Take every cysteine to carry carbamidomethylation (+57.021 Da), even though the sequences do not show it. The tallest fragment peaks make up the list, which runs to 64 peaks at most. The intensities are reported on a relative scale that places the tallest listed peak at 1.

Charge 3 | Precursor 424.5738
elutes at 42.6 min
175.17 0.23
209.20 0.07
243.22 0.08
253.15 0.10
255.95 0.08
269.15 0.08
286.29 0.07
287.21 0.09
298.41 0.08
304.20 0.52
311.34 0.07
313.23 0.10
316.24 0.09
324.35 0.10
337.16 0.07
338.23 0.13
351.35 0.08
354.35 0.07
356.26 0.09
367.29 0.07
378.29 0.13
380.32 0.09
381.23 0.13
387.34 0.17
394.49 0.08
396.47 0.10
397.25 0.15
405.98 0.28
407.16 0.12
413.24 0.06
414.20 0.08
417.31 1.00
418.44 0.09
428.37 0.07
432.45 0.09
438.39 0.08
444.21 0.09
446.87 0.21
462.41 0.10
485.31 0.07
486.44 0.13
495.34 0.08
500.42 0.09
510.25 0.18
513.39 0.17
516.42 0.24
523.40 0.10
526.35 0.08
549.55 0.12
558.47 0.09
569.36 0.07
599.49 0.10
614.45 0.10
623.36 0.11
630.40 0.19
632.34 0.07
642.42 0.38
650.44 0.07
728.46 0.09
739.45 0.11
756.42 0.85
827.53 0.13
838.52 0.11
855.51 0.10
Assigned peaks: {"175.17": "y1", "304.20": "y2", "417.31": "y3", "209.20": "y3²⁺", "516.42": "y4", "630.40": "y5", "380.32": "y6²⁺", "558.47": "y9²⁺", "313.23": "b3", "513.39": "b5", "642.42": "b6", "756.42": "b7", "855.51": "b8", "428.37": "b8²⁺", "286.29": "y2-H2O", "287.21": "y2-NH3", "495.34": "b5-H2O", "549.55": "b10²⁺ or y9-H2O²⁺", "418.44": "y3 iso1"}
Leading candidate: GVRLSENVIER (confidence 0.99)
Mods: none
Formula: C53H94N18O18
Matched intensity: 49%
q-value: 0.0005
Protein: MICOS complex subunit MIC19 isoform X1 (CHCHD3, A0A6J0UCK6)
Taxon: Pogona vitticeps
Precursor neutral mass: 1270.700 Da
Residues whose order the peaks leave open: G1-V2, L4-S5

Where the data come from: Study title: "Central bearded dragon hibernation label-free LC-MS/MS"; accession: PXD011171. Organism(s): Pogona vitticeps. For digestion, trypsin was used. Tandem mass spectra were obtained on Orbitrap Fusion Lumos. Fragments were measured at unit resolution, so match them within 0.5 m/z.